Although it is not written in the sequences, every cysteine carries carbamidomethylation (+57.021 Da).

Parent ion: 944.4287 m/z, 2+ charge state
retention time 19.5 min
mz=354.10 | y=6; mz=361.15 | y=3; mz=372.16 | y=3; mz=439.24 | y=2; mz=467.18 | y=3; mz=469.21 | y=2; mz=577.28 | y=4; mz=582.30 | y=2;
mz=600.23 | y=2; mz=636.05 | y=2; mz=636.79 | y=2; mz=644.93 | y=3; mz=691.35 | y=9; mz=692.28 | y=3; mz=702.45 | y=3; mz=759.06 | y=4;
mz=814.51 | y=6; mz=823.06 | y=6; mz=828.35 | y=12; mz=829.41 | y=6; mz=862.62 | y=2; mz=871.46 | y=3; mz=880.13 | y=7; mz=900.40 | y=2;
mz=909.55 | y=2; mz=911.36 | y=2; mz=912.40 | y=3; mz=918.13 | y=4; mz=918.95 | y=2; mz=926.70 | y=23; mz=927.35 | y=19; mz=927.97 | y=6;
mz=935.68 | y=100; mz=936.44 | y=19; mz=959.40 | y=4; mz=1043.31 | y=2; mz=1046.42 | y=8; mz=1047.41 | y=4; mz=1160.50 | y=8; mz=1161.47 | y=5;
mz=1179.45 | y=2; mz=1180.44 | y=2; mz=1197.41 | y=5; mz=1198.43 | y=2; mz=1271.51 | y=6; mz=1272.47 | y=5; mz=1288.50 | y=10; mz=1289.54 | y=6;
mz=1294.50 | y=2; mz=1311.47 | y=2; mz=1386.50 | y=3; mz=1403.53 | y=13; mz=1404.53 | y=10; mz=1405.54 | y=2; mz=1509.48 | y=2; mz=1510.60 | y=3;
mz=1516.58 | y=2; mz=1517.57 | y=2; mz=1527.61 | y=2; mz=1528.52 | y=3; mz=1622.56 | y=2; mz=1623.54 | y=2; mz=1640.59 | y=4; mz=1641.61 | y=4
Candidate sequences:
* ENQIDQNSMHNSEITK, confident
Modifications: none
Theoretical neutral mass: 1886.8429 Da
Precursor mass error: -0.0 ppm
Intensity explained: 69%
Cleavages seen: 11 of 15
Measured neutral mass: 1886.843 Da
Order taken from the database: E1-Q3, S12-E13, T15-K16
Fragment matches: b3-H2O (354.10), y3 (361.15), b3 (372.16), b4-H2O (467.18), y5 (577.28), b5-H2O (582.30), b5 (600.23), y11^2 (644.93), y6 (691.35), y6 M+1 (692.28), y7 (828.35), y7 M+1 (829.41), b8-H2O (911.36), b8-NH3 (912.40), p-H2O^2 (935.68), y8 (959.40), b9-NH3 (1043.31), y9 (1046.42), y9 M+1 (1047.41), y10 (1160.50), y10 M+1 (1161.47), b10-H2O (1179.45), b10 (1197.41), b10 M+1 (1198.43), y11-NH3 (1271.51), y11-NH3 M+1 (1272.47), y11 (1288.50), y11 M+1 (1289.54), b11-NH3 (1294.50), b11 (1311.47), y12-NH3 (1386.50), y12 (1403.53), y12 M+1 (1404.53), b13-H2O (1509.48), b13-NH3 (1510.60), b13 (1527.61), b13 M+1 (1528.52), b14-H2O (1622.56), b14 (1640.59), b14 M+1 (1641.61)

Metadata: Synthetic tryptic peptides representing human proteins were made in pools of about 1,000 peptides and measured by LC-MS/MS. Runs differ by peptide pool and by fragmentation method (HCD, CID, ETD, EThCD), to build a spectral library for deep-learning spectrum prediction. Experimental condition: run type: standard; material: synthetic tryptic peptide pool. The measurements used Orbitrap Fusion ETD as the mass spectrometer and CID for fragmentation. Fragment masses are of low resolution, good to about 0.5 m/z. Origin: chemical peptide synthesis.